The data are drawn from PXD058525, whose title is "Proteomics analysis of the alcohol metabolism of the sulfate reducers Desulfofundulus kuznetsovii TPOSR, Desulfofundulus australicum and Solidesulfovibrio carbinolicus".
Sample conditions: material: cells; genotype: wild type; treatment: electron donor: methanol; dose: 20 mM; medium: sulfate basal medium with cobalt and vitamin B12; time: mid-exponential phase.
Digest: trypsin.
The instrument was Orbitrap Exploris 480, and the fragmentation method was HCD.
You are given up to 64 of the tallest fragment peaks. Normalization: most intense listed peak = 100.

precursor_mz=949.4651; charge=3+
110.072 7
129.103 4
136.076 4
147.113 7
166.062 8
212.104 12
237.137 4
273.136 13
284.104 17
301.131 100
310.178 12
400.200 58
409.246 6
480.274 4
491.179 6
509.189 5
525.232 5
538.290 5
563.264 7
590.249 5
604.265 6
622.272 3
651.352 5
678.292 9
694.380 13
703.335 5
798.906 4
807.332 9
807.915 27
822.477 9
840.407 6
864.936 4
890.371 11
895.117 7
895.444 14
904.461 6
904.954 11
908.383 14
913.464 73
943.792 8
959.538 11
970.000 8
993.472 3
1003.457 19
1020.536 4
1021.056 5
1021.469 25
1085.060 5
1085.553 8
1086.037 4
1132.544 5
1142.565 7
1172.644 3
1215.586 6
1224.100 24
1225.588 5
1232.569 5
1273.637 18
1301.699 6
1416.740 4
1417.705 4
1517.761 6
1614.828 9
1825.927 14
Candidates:
1. YHVYDETIPNPTDENVHKGVEVYK - 99%
PTMs: none | Cleavages seen: 20 of 23 | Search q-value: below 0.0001 | Measured neutral mass: 2845.373 Da | Residues the ladder does not order: T12-D13, N15-V16, G19-V20
Explained peaks: y1 at 147.113, y2 at 310.178, y3 at 409.246, y4 at 538.290, y6 at 694.380, y7 at 822.477, y8 at 959.538, y8++ at 480.274, y10 at 1172.644, y11 at 1301.699, y11++ at 651.352, y13 at 1517.761, y14 at 1614.828, y14++ at 807.915, y15++ at 864.936, y16 at 1825.927, y16++ at 913.464, y17++ at 970.000, y18++ at 1020.536, y19++ at 1085.060, y20++ at 1142.565, y21++ at 1224.100, y22++ at 1273.637, y23+++ at 895.117, b2 at 301.131, b3 at 400.200, b4 at 563.264, b5 at 678.292, b6 at 807.332, b7 at 908.383, b8 at 1021.469, b10 at 1232.569, y1-H2O at 129.103, y14-H2O++ at 798.906, y16-H2O++ at 904.461, y16-NH3++ at 904.954, y21-NH3++ at 1215.586, b7-H2O at 890.371, b8-H2O at 1003.457, a2 at 273.136, a8 at 993.472, precursor-NH3+++ at 943.792, PN internal at 212.104, HV internal at 237.137, YDET internal at 509.189, PNPTD internal at 525.232, immonium H at 110.072, immonium Y at 136.076, y23+++ 13C at 895.444, y19++ 13C at 1085.553